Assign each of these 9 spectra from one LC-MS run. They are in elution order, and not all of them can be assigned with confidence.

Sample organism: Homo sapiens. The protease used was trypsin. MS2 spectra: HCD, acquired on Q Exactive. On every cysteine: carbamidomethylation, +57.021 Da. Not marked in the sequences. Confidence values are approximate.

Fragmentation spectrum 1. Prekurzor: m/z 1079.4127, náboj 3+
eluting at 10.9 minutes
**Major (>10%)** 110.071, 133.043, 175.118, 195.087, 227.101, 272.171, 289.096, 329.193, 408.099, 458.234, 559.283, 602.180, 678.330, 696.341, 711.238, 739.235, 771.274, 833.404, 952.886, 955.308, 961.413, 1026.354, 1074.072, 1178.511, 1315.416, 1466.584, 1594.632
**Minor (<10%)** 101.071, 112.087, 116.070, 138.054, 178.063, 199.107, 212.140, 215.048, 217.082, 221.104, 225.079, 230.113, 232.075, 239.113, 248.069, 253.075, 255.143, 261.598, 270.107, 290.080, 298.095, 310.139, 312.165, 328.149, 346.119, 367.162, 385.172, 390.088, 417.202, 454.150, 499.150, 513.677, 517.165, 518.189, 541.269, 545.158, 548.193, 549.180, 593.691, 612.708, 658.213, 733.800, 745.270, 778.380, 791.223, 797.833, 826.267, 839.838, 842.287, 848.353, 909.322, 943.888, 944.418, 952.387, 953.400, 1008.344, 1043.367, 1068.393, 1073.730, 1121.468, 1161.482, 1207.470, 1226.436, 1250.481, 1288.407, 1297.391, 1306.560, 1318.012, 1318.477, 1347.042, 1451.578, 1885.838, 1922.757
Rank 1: CSCHGHSEACEPETGACQGCQHHTEGPR [99%]
Molecular formula: C123H186N46O48S5; Species: Homo sapiens
What each peak is: {"y1": 175.118, "y2": 272.171, "y3": 329.193, "y4": 458.234, "y5": 559.283, "y6": 696.341, "y7": 833.404, "y7(2+)": 417.202, "y10": 1178.511, "y11": 1306.560, "y12": 1466.584, "y12(2+)": 733.800, "y14": 1594.632, "y14(2+)": 797.833, "y15(2+)": 848.353, "y17(2+)": 961.413, "y23(2+)": 1318.012, "b2": 248.069, "b3": 408.099, "b4": 545.158, "b5": 602.180, "b6": 739.235, "b7": 826.267, "b8": 955.308, "b9": 1026.354, "b9(2+)": 513.677, "b10(2+)": 593.691, "b11": 1315.416, "b11(2+)": 658.213, "b13(2+)": 771.274, "y2-17": 255.143, "y3-17": 312.165, "y4-17(2+)": 221.104, "y5-18": 541.269, "y6-18": 678.330, "y8-17": 944.418, "y10-17": 1161.482, "y15-17(2+)": 839.838, "y17-18(2+)": 952.387, "y17-17(2+)": 952.886, "b3-18": 390.088, "b9-18": 1008.344, "b11-18": 1297.391, "a1": 133.043, "a4": 517.165, "a6": 711.238, "precursor-17(3+)": 1073.730, "int HG": 195.087, "int EP-28": 199.107, "int SE": 217.082, "int EP": 227.101, "int TGA": 230.113, "int AC": 232.075, "int HT": 239.113, "int CQ": 289.096, "int CE": 290.080, "int CH": 298.095, "int PET-18": 310.139, "int PET": 328.149, "int CQG": 346.119, "int PETG": 385.172, "imm. Q": 101.071, "imm. H": 110.071, "imm. R-17": 112.087, "precursor-17(3+) isotope": 1074.072}

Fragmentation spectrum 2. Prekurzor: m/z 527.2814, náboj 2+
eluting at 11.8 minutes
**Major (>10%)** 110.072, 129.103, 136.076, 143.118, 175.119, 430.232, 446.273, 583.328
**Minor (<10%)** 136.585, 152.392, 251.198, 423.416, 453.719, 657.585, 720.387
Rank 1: GIYHHTGLR [98%]
Molecular formula: C47H72N16O12; Species: Homo sapiens
What each peak is: {"y1": 175.119, "y4": 446.273, "y5": 583.328, "y6": 720.387, "a2": 143.118, "imm. H": 110.072, "imm. Y": 136.076}

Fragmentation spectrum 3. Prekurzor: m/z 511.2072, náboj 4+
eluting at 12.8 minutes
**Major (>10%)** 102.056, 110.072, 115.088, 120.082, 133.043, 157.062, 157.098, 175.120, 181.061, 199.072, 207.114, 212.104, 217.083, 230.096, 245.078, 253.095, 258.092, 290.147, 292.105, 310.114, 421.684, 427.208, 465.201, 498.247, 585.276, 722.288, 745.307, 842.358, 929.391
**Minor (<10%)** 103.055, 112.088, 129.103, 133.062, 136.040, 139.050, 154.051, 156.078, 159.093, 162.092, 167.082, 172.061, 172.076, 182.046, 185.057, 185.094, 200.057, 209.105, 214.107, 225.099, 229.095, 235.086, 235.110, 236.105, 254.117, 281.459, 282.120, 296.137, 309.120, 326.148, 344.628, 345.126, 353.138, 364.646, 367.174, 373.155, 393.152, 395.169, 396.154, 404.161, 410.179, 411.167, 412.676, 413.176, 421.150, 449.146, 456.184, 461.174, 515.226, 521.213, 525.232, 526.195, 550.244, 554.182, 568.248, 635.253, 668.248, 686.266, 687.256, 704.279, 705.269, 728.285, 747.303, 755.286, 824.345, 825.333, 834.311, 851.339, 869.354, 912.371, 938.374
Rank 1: DEGDHPNNSFSPCSAHDR [99%]
Molecular formula: C81H116N28O33S; Species: Homo sapiens
What each peak is: {"y1": 175.120, "y2": 290.147, "y3": 427.208, "y3(2+)": 214.107, "y4": 498.247, "y5": 585.276, "y6": 745.307, "y6(2+)": 373.155, "y7": 842.358, "y7(2+)": 421.684, "y7(3+)": 281.459, "y8": 929.391, "y8(2+)": 465.201, "b2": 245.078, "b5": 554.182, "y3-17": 410.179, "y5-17": 568.248, "y6-17": 728.285, "y6-17(2+)": 364.646, "y7-18": 824.345, "y7-17": 825.333, "y7-18(2+)": 412.676, "y7-17(2+)": 413.176, "y8-17": 912.371, "a2": 217.083, "int SP-28": 157.098, "int SP-18": 167.082, "int SP": 185.094, "int SF-28": 207.114, "int AH": 209.105, "int PN": 212.104, "int DH-28": 225.099, "int NN": 229.095, "int PC-28": 230.096, "int SF": 235.110, "int DH": 253.095, "int PC": 258.092, "int SAH": 296.137, "int GDH": 310.114, "int PNN": 326.148, "int SPC": 345.126, "int SAHD": 411.167, "int PCSAHD": 668.248, "imm. E": 102.056, "imm. H": 110.072, "imm. R-17": 112.088, "imm. F": 120.082, "imm. C(cam)": 133.043}

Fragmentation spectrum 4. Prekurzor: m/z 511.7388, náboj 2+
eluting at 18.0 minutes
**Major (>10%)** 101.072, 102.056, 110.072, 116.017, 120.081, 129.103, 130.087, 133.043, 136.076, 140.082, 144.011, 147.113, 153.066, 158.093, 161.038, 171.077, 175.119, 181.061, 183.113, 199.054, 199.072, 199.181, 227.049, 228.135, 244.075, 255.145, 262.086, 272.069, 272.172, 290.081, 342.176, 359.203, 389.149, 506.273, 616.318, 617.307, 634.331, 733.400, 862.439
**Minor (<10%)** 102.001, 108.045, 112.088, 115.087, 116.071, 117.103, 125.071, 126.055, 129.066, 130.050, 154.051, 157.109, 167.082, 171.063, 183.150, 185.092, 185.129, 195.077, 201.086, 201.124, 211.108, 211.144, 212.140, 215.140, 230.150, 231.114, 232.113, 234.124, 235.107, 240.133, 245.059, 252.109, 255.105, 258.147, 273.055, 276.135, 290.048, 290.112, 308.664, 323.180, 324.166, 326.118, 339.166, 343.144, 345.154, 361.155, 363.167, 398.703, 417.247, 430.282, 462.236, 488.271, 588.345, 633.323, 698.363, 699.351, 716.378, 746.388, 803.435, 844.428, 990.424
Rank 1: CEVQFSPR [99%]
Molecular formula: C43H67N13O14S; Species: Homo sapiens
What each peak is: {"y1": 175.119, "y2": 272.172, "y3": 359.203, "y4": 506.273, "y5": 634.331, "y6": 733.400, "y7": 862.439, "b2": 290.081, "b3": 389.149, "y1-18": 157.109, "y1-17": 158.093, "y2-17": 255.145, "y3-17": 342.176, "y5-18": 616.318, "y5-17": 617.307, "y5-18(2+)": 308.664, "y6-17": 716.378, "y7-18": 844.428, "b2-18": 272.069, "a1": 133.043, "a2": 262.086, "a3": 361.155, "int SP-18": 167.082, "int SP": 185.092, "int VQ": 228.135, "int FS": 235.107, "int QF": 276.135, "int QFS-18": 345.154, "int QFS": 363.167, "int VQFS": 462.236, "imm. Q": 101.072, "imm. E": 102.056, "imm. R-17": 112.088, "imm. F": 120.081}

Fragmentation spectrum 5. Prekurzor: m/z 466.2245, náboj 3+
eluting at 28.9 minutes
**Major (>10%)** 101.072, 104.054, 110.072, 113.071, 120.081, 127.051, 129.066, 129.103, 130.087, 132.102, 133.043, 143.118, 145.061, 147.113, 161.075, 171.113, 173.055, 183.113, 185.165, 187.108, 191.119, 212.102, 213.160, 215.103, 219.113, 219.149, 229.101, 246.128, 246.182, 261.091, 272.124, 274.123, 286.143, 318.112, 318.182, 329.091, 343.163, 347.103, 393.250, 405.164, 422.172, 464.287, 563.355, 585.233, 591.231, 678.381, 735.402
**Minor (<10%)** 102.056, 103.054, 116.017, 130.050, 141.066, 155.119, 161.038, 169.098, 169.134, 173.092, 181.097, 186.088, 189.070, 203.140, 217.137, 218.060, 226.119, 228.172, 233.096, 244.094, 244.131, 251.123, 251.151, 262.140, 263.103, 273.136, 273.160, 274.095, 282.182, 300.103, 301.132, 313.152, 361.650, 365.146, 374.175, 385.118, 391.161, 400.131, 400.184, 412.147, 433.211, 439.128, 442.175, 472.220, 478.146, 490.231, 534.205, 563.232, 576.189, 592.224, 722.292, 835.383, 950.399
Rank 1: CLMEGAGDVAFVK [99%]
Molecular formula: C60H97N15O19S2; Species: Bos taurus
What each peak is: {"y1": 147.113, "y2": 246.182, "y3": 393.250, "y4": 464.287, "y5": 563.355, "y5(2+)": 282.182, "y6": 678.381, "y7": 735.402, "b2": 274.123, "b3": 405.164, "b4": 534.205, "b5": 591.231, "y1-18": 129.103, "y1-17": 130.087, "y2-18": 228.172, "a1": 133.043, "a2": 246.128, "a5": 563.232, "int GA-28": 101.072, "int GA": 129.066, "int GD-28": 145.061, "int GD": 173.055, "int GAG": 186.088, "int DV-28": 187.108, "int AF-28": 191.119, "int DV": 215.103, "int AF": 219.113, "int ME-28": 233.096, "int AGD": 244.094, "int ME": 261.091, "int GDV": 272.124, "int MEG-18": 300.103, "int MEG": 318.112, "int VAF": 318.182, "int AGDV": 343.163, "int LME": 374.175, "int DVAF": 433.211, "imm. E": 102.056, "imm. M": 104.054, "imm. F": 120.081}
Likely interfering peptide: LGMFDLHYCDK [z=3] - b2 171.113, y2 262.140, y3 422.172, y4 585.233, y5 722.292, y6 835.383, y7 950.399

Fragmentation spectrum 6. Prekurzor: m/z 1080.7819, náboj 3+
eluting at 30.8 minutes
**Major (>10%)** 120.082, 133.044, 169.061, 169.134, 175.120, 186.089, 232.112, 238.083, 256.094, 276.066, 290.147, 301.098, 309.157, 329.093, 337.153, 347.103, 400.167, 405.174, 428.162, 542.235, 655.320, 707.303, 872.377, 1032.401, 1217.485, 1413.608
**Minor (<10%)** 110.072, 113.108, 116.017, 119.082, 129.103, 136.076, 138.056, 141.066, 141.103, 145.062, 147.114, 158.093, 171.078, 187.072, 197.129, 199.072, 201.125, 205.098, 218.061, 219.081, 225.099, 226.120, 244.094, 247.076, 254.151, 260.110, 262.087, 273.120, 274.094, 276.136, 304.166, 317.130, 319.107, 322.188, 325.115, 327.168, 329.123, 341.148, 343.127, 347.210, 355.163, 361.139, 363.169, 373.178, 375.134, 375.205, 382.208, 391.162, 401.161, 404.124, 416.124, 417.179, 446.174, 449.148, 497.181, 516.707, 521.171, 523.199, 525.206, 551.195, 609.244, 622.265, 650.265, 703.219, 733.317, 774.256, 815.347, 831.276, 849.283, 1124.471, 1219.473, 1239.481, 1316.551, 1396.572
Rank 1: EGCVCDAGFVLSGDTCVPVGQCGCLHDDR [99%]
Molecular formula: C129H202N40O48S5; Species: Homo sapiens
What each peak is: {"y1": 175.120, "y2": 290.147, "y3": 405.174, "y4": 542.235, "y5": 655.320, "y6": 815.347, "y7": 872.377, "y8": 1032.401, "y8(2+)": 516.707, "y10": 1217.485, "y10(2+)": 609.244, "y11": 1316.551, "y12": 1413.608, "y12(2+)": 707.303, "b2": 187.072, "b3": 347.103, "b4": 446.174, "b8": 849.283, "y1-17": 158.093, "y2-17": 273.120, "y4-17": 525.206, "y11-17(2+)": 650.265, "y12-17": 1396.572, "b2-18": 169.061, "b3-18": 329.093, "b4-18": 428.162, "b6-18": 703.219, "b7-18": 774.256, "b8-18": 831.276, "a3": 319.107, "int SG": 145.062, "int VP-28": 169.134, "int GQ": 186.089, "int VP": 197.129, "int LS": 201.125, "int GF": 205.098, "int GC": 218.061, "int CV-28": 232.112, "int DAG": 244.094, "int PVG": 254.151, "int CV": 260.110, "int TC": 262.087, "int CD": 276.066, "int AGF": 276.136, "int GFV": 304.166, "int GCV": 317.130, "int SGDT": 361.139, "int VCD": 375.134, "int AGFV": 375.205, "int PVGQ": 382.208, "int DAGF": 391.162, "int CDAG": 404.124, "imm. H": 110.072, "imm. F": 120.082, "imm. C(cam)": 133.044}

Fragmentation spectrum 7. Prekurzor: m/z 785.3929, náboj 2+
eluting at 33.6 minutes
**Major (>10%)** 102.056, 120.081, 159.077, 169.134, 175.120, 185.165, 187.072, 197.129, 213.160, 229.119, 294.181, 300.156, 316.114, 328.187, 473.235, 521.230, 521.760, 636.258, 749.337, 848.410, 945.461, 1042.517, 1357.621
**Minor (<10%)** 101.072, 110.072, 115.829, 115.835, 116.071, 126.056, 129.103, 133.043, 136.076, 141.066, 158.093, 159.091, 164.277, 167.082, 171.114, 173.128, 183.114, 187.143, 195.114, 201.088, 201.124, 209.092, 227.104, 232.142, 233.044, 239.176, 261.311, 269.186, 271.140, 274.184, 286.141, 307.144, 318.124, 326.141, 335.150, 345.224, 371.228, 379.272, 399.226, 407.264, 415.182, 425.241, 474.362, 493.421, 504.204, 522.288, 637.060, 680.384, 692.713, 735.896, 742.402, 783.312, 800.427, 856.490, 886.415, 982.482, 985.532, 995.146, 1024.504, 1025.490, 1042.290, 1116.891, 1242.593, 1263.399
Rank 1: VIDAEPPVIDWCR [99%]
Molecular formula: C70H108N18O21S; Species: Homo sapiens
What each peak is: {"y1": 175.120, "y2": 335.150, "y3": 521.230, "y4": 636.258, "y5": 749.337, "y6": 848.410, "y7": 945.461, "y7(2+)": 473.235, "y8": 1042.517, "y8(2+)": 521.760, "y10": 1242.593, "y11": 1357.621, "b2": 213.160, "b3": 328.187, "b4": 399.226, "y1-17": 158.093, "y2-17": 318.124, "y3-17": 504.204, "y8-18": 1024.504, "y8-17": 1025.490, "a2": 185.165, "a4": 371.228, "int DA-28": 159.077, "int PV-28": 169.134, "int DA": 187.072, "int PP": 195.114, "int PV": 197.129, "int AE": 201.088, "int ID-28": 201.124, "int EP-18": 209.092, "int EP": 227.104, "int ID": 229.119, "int PPV": 294.181, "int IDA": 300.156, "int DAE": 316.114, "int PPVI": 407.264, "int PVID": 425.241, "imm. E": 102.056, "imm. C(cam)": 133.043, "imm. W": 159.091}

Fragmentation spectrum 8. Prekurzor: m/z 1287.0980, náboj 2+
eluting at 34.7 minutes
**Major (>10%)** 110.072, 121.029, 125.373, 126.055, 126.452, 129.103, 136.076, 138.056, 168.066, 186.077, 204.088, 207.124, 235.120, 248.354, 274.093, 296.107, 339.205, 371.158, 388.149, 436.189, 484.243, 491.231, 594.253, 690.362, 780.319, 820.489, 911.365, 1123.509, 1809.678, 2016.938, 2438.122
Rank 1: CYPHPGSELPLQALVMGEGTCEK [60%]
What each peak is: {"y3": 436.189, "y5": 594.253, "y7": 780.319, "y8": 911.365, "y10": 1123.509, "y1-18": 129.103, "a2": 296.107, "int PLQ": 339.205, "int PGSE": 371.158, "int PGSEL": 484.243, "imm. H": 110.072, "imm. Y": 136.076}

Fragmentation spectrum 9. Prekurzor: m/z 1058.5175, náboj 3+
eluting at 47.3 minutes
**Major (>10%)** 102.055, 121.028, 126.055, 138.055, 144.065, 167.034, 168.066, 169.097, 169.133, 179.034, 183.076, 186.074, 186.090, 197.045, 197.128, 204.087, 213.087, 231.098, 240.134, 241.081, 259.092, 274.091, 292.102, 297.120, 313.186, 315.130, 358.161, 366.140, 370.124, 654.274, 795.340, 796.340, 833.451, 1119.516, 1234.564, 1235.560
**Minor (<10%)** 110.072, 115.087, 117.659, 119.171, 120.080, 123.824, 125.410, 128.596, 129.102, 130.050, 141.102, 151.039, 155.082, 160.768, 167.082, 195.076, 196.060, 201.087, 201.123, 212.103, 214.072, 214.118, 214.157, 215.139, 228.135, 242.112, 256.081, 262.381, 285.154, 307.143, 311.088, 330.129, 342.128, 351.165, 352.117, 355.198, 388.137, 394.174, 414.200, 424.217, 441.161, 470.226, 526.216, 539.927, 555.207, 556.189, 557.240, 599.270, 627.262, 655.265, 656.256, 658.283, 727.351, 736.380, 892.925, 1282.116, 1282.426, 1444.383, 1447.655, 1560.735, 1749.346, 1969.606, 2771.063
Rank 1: EEEANVVLTGTVEEILNVDPVQHTYSCK [90%]
Molecular formula: C136H217N35O50S; Species: Homo sapiens
What each peak is: {"y2": 307.143, "y3": 394.174, "y4": 557.240, "y5": 658.283, "y6": 795.340, "y9": 1119.516, "y10": 1234.564, "y12": 1447.655, "y13": 1560.735, "b2": 259.092, "b3": 388.137, "y1-18": 129.102, "y15-18(2+)": 892.925, "b2-18": 241.081, "b3-18": 370.124, "b4-18": 441.161, "b5-18": 555.207, "b5-17": 556.189, "b6-18": 654.274, "b6-17": 655.265, "a1": 102.055, "a2": 231.098, "int ANV": 285.154, "int EAN-18": 297.120, "int NVV": 313.186, "int EAN": 315.130, "int EEA": 330.129, "int VEE": 358.161, "imm. H": 110.072}